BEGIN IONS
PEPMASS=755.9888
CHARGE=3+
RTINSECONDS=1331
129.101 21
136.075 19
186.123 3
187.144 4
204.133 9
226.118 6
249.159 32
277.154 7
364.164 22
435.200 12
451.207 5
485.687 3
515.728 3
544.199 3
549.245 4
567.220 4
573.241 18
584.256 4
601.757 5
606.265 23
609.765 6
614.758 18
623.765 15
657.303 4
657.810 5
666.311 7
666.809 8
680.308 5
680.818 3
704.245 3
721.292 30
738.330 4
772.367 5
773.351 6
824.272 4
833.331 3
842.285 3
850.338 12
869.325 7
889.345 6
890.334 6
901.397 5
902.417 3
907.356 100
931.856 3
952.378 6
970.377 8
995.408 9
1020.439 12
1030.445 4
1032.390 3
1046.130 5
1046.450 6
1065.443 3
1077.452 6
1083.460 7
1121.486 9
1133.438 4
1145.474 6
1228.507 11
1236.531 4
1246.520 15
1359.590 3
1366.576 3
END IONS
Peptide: LYKDDHEEDTIGEDGNAC[+57.0215]GK
Confidence in the match: 0.99
PTMs: carbamidomethylation on C18
Formula: C92H140N26O39S
Monoisotopic mass: 2264.9492 Da
Mass error: -2.0 ppm
Share of listed intensity explained: 74%
Organism: Toxoplasma gondii
Precursor neutral mass: 2264.945 Da
Order taken from the database: L1-Y2, K3-H6, G19-K20
What each peak is:
y2: 204.133
y3: 364.164
y4: 435.200
y5: 549.245
y6: 606.265
y7: 721.292
y8: 850.338
y9: 907.356
y10: 1020.439
y11: 1121.486
y18^2+: 995.408
b2: 277.154
b6: 772.367
b7: 901.397
b7^2+: 451.207
b8: 1030.445
b8^2+: 515.728
b9: 1145.474
b9^2+: 573.241
b10: 1246.520
b10^2+: 623.765
b11: 1359.590
b11^2+: 680.308
y1-18: 129.101
y2-18: 186.123
y9-18: 889.345
y9-17: 890.334
b10-18: 1228.507
b10-18^2+: 614.758
a2: 249.159
imm. Y: 136.075

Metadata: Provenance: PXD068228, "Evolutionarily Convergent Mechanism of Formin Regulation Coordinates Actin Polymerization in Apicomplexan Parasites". The sample comes from Toxoplasma gondii ME49. The sample: strain: ME49; extract: in-gel tryptic digest. Enzymatic digestion was performed using trypsin. Data acquired on Orbitrap Eclipse.